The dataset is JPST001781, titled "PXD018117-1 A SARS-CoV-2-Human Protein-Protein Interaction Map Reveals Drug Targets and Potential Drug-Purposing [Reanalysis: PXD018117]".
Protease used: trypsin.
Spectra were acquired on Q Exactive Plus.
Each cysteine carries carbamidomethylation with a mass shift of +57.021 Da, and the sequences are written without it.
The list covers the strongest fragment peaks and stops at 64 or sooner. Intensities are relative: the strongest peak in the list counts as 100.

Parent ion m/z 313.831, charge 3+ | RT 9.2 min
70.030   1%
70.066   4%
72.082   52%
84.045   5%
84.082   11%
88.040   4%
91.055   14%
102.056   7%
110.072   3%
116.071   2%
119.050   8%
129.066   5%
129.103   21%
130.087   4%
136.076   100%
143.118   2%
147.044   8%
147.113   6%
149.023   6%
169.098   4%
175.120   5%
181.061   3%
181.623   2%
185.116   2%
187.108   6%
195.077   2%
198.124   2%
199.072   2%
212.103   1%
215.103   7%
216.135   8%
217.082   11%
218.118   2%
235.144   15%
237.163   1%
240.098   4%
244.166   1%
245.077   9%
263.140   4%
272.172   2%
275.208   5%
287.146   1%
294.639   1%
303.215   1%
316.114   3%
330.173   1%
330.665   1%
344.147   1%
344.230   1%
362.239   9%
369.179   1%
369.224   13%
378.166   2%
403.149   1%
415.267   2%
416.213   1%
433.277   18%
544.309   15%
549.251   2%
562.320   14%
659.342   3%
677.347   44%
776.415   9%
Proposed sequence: YVDEASKK - almost certain
Calculated mass: 938.4709 Da
Intensity explained: 80%
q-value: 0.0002
Order not shown by the fragments: none
Peak annotations: Imm-Y 136.076 | Imm-V 72.082 | y6 677.347 | y1-H2O 129.103 | y4 433.277 | y5-H2O 544.309 | a2 235.144 | y5 562.320 | int(DE-CO) 217.082 | Imm-K-NH3 84.082 | y3 362.239 | y7 776.415 | int(DE) 245.077 | int(SK) 216.135 | int(VD) 215.103 | Imm-E 102.056 | int(VD-CO) 187.108 | y1 147.113 | Imm-E-H2O 84.045 | y2 275.208 | Imm-D 88.040 | b2 263.140 | y1-NH3 130.087 | y6-H2O 659.342 | int(DEA) 316.114 | b3 378.166 | y4-H2O 415.267 | int(SK-H2O) 198.124 | y3^2 181.623 | int(DEAS) 403.149 | y6-H2O^2 330.173 | y6-NH3^2 330.665 | y3-H2O 344.230 | int(VDE) 344.147 | int(EASK) 416.213